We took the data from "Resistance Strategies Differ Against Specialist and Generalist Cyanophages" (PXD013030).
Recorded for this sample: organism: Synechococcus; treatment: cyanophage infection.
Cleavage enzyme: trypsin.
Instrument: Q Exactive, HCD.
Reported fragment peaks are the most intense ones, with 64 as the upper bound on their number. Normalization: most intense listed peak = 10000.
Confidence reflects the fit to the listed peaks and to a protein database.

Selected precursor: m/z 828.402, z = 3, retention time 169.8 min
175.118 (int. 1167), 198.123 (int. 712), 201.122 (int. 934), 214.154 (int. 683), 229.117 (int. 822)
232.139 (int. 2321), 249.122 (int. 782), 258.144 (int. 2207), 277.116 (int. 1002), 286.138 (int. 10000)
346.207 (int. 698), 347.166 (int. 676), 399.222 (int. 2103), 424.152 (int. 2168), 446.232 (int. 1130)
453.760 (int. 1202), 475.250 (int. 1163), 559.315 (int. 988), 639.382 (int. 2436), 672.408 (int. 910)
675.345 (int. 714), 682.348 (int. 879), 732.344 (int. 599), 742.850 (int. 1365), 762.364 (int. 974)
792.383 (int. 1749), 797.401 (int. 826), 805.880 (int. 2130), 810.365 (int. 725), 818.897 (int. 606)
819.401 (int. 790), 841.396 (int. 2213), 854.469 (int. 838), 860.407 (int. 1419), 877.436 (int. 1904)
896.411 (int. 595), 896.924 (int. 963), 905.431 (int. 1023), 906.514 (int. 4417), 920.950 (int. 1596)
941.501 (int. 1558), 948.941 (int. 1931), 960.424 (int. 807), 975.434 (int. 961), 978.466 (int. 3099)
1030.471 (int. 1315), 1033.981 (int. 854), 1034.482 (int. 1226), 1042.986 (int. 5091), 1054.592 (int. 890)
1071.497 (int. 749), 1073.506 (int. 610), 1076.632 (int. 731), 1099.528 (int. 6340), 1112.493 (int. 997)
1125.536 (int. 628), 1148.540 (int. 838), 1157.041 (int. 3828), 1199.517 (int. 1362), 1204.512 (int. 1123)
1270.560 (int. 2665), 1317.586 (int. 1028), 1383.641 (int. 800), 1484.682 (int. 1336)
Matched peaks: 201.122 (internal-VT); 229.117 (internal-DI); 258.144 (a2); 286.138 (b2); 346.207 (y3); 399.222 (b3); 475.250 (y4); 732.344 (y7); 742.850 (y15 2+); 792.383 (y16 2+); 860.407 (y9); 877.436 (y18 2+); 920.950 (y19 2+); 975.434 (y10); 978.466 (y20 2+); 1033.981 (y21-H2O 2+); 1034.482 (y21-NH3 2+); 1042.986 (y21 2+); 1099.528 (y22 2+); 1112.493 (y11); 1157.041 (y23 2+); 1199.517 (y12); 1270.560 (y13); 1383.641 (y14); 1484.682 (y15)
Candidate: (cam)-IDIEDSGIVTIASHDGAAADEAQK, 75%; alternatively ID(cam)IEDSGIVTIASHDGAAADEAQK, 5%
Precursor neutral mass: 2482.184 Da